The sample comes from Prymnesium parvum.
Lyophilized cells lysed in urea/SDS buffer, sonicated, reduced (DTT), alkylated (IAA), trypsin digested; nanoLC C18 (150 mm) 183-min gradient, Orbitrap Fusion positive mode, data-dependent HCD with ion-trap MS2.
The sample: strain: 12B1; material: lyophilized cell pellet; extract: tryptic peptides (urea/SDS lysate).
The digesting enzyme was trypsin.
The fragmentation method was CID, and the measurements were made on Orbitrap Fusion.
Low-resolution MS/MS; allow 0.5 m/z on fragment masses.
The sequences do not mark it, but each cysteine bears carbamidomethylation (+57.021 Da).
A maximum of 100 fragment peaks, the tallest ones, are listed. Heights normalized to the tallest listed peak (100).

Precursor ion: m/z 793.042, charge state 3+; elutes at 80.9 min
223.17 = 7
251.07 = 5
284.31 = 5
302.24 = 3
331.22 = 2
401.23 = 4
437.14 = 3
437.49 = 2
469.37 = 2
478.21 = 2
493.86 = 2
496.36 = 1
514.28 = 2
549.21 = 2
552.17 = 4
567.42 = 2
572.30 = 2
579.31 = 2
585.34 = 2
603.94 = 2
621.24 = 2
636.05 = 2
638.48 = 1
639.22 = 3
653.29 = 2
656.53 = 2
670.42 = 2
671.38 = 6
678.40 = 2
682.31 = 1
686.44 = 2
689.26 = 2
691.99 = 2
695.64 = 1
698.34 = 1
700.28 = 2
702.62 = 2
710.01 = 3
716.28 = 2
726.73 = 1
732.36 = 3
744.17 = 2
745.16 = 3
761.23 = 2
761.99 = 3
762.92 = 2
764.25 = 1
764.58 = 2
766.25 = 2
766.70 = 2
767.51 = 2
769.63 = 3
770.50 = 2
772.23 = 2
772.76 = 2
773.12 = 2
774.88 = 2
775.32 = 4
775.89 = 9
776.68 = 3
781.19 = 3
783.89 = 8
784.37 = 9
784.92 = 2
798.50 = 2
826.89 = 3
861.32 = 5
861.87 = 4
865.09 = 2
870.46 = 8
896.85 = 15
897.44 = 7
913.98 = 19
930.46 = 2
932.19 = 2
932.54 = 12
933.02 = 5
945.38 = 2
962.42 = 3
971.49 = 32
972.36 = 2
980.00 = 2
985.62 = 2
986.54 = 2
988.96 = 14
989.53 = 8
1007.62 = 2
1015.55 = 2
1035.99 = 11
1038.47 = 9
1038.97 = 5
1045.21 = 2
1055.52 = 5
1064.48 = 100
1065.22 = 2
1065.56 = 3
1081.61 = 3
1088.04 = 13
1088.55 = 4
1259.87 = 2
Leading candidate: TTVVLAAEETGVGEEFPM(+15.99)SHEK
How sure: 99%
Formula: C102H161N25O38S; Calculated monoisotopic mass: 2376.1155 Da; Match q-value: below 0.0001; Measured neutral mass: 2376.104 Da
Peaks accounted for: y13++ at 732.36; y15++ at 861.32; y16++ at 896.85; y17++ at 932.54; y18++ at 988.96; y19++ at 1038.47; y20++ at 1088.04; b3 at 302.24; b4 at 401.23; b5 at 514.28; b6 at 585.34; b6-H2O at 567.42